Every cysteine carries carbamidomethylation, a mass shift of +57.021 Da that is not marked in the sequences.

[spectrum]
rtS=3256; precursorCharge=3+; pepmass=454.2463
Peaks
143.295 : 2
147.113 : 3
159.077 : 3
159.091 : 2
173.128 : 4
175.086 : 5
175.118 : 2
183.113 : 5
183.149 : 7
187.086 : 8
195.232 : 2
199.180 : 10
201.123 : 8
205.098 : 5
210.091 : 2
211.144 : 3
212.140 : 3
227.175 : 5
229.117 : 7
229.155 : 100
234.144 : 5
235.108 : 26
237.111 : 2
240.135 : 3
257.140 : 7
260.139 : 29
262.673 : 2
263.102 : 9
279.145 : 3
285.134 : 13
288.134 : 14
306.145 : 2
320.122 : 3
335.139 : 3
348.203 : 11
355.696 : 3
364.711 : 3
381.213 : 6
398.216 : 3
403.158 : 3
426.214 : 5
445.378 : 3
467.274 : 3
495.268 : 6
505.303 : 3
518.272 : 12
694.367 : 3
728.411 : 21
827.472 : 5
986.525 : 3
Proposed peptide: IDFGTVPLHFSK
Probability correct: 0.99
PTMs: none; Chemical formula: C65H97N15O17; Calculated mass: 1359.7187 Da; Source protein: Extended synaptotagmin-2 (MMYC01_204627, A0A175WAF0); Position in protein: 63-74; Species: Madurella mycetomatis; Measured neutral mass: 1359.717 Da; Residues the ladder does not order: I1-D2, F3-T5, P7-L8
Assignments: 147.113 y1, 201.123 a2, 229.117 b2, 234.144 y2, 355.696 y6-H2O(2+), 364.711 y6(2+), 381.213 y3, 518.272 y4, 728.411 y6, 827.472 y7

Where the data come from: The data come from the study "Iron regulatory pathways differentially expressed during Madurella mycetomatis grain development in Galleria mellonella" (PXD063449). The sample originates from Madurella mycetomatis. The sample: strain: MM55; material: mycelia; treatment: iron limitation; time: 7 days; medium: iron-deplete yeast nitrogen base with glucose and glutamine, pH 6.5; extract: SDS lysate, FASP tryptic digest. Protease: trypsin. Instrument and fragmentation method: Q Exactive, HCD.